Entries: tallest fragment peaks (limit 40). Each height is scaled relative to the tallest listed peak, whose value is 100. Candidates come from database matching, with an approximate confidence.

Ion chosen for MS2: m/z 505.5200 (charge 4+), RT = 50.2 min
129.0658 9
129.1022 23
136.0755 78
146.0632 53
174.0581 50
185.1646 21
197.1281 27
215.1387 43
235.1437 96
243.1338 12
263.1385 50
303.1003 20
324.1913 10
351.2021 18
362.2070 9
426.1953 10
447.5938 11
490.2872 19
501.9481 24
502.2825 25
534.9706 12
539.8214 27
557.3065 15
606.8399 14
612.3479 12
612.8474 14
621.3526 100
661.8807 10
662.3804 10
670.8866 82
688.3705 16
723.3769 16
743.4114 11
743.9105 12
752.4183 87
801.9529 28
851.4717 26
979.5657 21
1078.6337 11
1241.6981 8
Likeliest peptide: (carb)-MEIVYVYVKKRSEFGK - good, 90%
Modified residues: carbamylation on the N-terminus
Precursor mass error: -7.4 ppm
Intensity explained: 78%
Backbone bonds with an ion: 9 of 15
From protein: Dynein axonemal intermediate chain 2 (DNAI2, Q9GZS0)
Protein positions: 1-16
Species: Homo sapiens
Order not fixed by the main ion series: M1-I3, R11-E13, F14-K16
Matched peaks:
129.0658 9 ?
129.1022 23 y1-H2O
136.0755 78 Y immonium
146.0632 53 ?
174.0581 50 ?
185.1646 21 ?
197.1281 27 ?
215.1387 43 int(EI-CO)
235.1437 96 int(VY-CO)
243.1338 12 int(EI)
263.1385 50 int(VY)
303.1003 20 ?
324.1913 10 ?
351.2021 18 y3
362.2070 9 int(VYV)
426.1953 10 ?
447.5938 11 y11^3
490.2872 19 y8^2
501.9481 24 y12^3
502.2825 25 y12^3 iso1
534.9706 12 y13^3
539.8214 27 y9^2
557.3065 15 ?
606.8399 14 ?
612.3479 12 y10-H2O^2
612.8474 14 y10-H2O^2 iso1
621.3526 100 y10^2
661.8807 10 y11-H2O^2
662.3804 10 y11-H2O^2 iso1
670.8866 82 y11^2
688.3705 16 ?
723.3769 16 y6
743.4114 11 y12-H2O^2
743.9105 12 y12-NH3^2
752.4183 87 y12^2
801.9529 28 y13^2
851.4717 26 y7
979.5657 21 y8
1078.6337 11 y9
1241.6981 8 y10

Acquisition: Source species: Homo sapiens. The protease here was trypsin. Fragmentation by HCD.